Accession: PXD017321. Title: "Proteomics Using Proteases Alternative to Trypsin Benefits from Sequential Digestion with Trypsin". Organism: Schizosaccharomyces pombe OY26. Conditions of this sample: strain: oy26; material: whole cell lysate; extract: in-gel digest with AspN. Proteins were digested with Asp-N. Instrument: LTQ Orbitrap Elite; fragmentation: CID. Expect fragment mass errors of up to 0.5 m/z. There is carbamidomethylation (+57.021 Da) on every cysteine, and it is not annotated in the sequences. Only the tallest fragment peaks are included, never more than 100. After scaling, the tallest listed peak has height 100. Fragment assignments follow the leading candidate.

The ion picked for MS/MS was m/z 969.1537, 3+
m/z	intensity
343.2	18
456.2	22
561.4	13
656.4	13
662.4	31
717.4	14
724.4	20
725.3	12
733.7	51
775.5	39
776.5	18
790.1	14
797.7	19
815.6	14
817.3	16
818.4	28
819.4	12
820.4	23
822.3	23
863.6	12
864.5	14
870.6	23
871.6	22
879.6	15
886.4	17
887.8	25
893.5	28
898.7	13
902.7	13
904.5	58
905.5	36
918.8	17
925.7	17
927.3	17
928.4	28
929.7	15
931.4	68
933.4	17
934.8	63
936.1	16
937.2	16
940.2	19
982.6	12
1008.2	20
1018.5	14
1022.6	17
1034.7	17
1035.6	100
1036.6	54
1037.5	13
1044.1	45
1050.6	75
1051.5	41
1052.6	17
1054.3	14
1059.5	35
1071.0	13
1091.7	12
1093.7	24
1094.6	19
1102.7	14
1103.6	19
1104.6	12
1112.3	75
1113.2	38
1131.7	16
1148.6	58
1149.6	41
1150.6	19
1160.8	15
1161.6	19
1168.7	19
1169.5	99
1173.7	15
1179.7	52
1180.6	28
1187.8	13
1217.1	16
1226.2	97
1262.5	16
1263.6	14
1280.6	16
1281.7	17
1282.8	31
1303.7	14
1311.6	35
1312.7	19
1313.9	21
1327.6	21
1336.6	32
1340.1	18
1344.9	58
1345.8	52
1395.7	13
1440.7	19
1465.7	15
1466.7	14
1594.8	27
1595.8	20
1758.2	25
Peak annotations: {"y_5": 561.4, "y_6": 662.4, "y_7": 775.5, "y_8": 904.5, "y_9": 1035.6, "y_10": 1148.6, "y_11": 1311.6, "y_11(2+)": 656.4, "y_12": 1440.7, "y_16(2+)": 928.4, "y_19(2+)": 1112.3, "y_20(2+)": 1169.5, "y_23(3+)": 893.5, "y_24(2+)": 1395.7, "b_3": 343.2, "b_4": 456.2, "b_7": 820.4, "b_9": 1050.6, "b_10": 1179.7, "b_11": 1280.6, "b_13": 1465.7, "b_13(2+)": 733.7, "b_14": 1594.8, "b_15(2+)": 879.6, "b_16(2+)": 936.1, "b_23(2+)": 1344.9, "b_10-18": 1161.6, "b_13-18(2+)": 724.4, "b_15-18(2+)": 870.6, "y_7 isotope": 776.5, "y_8 isotope": 905.5, "y_9 isotope": 1036.6, "b_9 isotope": 1051.5, "y_10 isotope": 1149.6, "b_10 isotope": 1180.6, "y_11 isotope": 1312.7, "b_13 isotope": 1466.7, "b_14 isotope": 1595.8}
Assignment: DLNILNHMVETNAEYLMELTNKTKA
Confidence: 99%
PTMs: none | Molecular formula: C125H205N33O42S2 | Theoretical neutral mass: 2904.4361 Da | Error: +1.1 ppm | Matched intensity: 50% | Bonds covered: 19 of 24 | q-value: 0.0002 | Protein match: Probable UTP--glucose-1-phosphate uridylyltransferase (fyu1, P78811) | Protein positions: 259-283 | Order not shown by the fragments: M8-V9, N12-A13, N21-T23, K24-A25